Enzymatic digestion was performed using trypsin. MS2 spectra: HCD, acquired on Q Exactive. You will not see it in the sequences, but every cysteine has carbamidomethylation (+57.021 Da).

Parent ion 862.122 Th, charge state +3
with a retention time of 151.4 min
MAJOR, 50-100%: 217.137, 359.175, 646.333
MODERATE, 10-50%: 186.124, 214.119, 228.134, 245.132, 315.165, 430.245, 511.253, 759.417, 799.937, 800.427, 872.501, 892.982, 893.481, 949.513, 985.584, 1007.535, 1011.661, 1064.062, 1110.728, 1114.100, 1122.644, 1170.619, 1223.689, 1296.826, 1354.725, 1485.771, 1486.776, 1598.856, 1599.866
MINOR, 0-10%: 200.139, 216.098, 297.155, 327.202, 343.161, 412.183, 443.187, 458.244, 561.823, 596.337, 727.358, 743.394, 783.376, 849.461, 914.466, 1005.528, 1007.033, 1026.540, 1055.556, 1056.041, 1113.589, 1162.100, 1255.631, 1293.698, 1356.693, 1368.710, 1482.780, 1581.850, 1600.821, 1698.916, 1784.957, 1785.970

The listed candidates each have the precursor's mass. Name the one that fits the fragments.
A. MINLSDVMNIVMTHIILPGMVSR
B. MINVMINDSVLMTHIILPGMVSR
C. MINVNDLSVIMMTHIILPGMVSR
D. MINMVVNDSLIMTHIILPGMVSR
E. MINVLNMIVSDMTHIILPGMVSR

The answer is C. b and y ions matched to peaks: 13 for A, 15 for B, 24 for C, 13 for D and 16 for E.

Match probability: 99%
Identified fragments: int. NV-CO at 186.124, int. IN-CO at 200.139, int. NV at 214.119, a2 at 217.137, int. IN at 228.134, b2 at 245.132, int. INV at 327.202, int. NDL at 343.161, b3 at 359.175, a4 at 430.245, int. NVND at 443.187, b4 at 458.244, y10++ at 561.823, y6 at 646.333, y13++ at 743.394, y7 at 759.417, b7-NH3 at 783.376, y14++ at 799.937, y15++ at 849.461, y8 at 872.501, y16++ at 892.982, y16++ 13C at 893.481, y17++ at 949.513, y9 at 985.584, y18++ at 1007.033, y18++ 13C at 1007.535, y19-NH3++ at 1055.556, y19++ at 1064.062, y20++ at 1113.589, y20++ 13C at 1114.100, y10 at 1122.644, b21++ at 1162.100, y21++ at 1170.619, y11 at 1223.689, y12 at 1354.725, y13 at 1485.771, y13 13C at 1486.776, y14-NH3 at 1581.850, y14 at 1598.856, y14 13C at 1599.866, y16 at 1784.957, y16 13C at 1785.970